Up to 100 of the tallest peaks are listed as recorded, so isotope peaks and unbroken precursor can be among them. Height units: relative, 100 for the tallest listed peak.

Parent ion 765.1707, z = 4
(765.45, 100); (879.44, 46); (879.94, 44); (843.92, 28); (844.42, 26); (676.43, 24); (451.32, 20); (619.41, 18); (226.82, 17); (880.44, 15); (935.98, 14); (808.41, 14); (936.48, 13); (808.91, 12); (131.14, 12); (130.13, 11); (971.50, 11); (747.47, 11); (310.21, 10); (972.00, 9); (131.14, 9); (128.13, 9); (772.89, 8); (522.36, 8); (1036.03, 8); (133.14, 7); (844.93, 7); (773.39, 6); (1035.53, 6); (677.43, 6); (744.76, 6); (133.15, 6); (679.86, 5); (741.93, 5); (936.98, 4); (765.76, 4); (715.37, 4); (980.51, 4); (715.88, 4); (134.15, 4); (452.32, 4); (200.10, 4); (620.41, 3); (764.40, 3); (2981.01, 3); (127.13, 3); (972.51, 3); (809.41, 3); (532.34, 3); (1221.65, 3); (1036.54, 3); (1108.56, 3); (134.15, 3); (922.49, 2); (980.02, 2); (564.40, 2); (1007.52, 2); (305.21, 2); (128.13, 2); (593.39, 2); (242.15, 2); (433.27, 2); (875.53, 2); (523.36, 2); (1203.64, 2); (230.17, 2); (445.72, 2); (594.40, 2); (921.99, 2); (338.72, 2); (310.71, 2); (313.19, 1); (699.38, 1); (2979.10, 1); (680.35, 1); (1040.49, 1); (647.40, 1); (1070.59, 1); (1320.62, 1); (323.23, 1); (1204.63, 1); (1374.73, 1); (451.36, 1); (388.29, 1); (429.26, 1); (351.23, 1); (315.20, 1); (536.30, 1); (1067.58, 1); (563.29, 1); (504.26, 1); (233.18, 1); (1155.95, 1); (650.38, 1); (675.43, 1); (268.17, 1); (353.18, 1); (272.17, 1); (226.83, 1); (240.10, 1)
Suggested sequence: [+304.2071]-QMAESGVTLHADAAALAQLQAGPAK[+304.2071] [99%]
PTMs: a TMTpro tag on the N-terminus and a TMTpro tag on K25
Chemical formula: C120[13C]14H223N33[15N]4O41S
Calculated mass: 3056.6574 Da
Precursor mass error: -1.2 ppm
Explained intensity: 72%
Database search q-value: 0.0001
Observed mass: 3056.654 Da
Peak identities: 127.13 (reporter), 128.13 (reporter), 128.13 (reporter), 130.13 (reporter), 131.14 (reporter), 131.14 (reporter), 133.14 (reporter), 133.15 (reporter), 134.15 (reporter), 134.15 (reporter), 200.10 (int AQ), 242.15 (int QL), 305.21 (whole tag), 310.21 (y3^2), 310.71 (y3^2 M+1), 313.19 (int LAQ), 338.72 (y4^2), 433.27 (b1), 451.32 (y1), 452.32 (y1 M+1), 522.36 (y2), 523.36 (y2 M+1), 619.41 (y3), 620.41 (y3 M+1), 676.43 (y4), 677.43 (y4 M+1), 679.86 (b10^2), 680.35 (b10^2 M+1), 715.37 (b11^2), 715.88 (b11^2 M+1), 747.47 (y5), 772.89 (b12^2), 773.39 (b12^2 M+1), 808.41 (b13^2), 808.91 (b13^2 M+1), 809.41 (b13^2 M+2), 843.92 (b14^2), 844.42 (b14^2 M+1), 844.93 (b14^2 M+2), 875.53 (y6), 879.44 (b15^2), 879.94 (b15^2 M+1), 880.44 (b15^2 M+2), 935.98 (b16^2), 936.48 (b16^2 M+1), 936.98 (b16^2 M+2), 971.50 (b17^2), 972.00 (b17^2 M+1), 972.51 (b17^2 M+2), 1007.52 (b7), 1035.53 (b18^2), 1036.03 (b18^2 M+1), 1036.54 (b18^2 M+2), 1108.56 (b8), 1203.64 (b9-18), 1221.65 (b9)

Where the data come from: Proteolysis was carried out with trypsin. Note that the instrument was Orbitrap Fusion Lumos.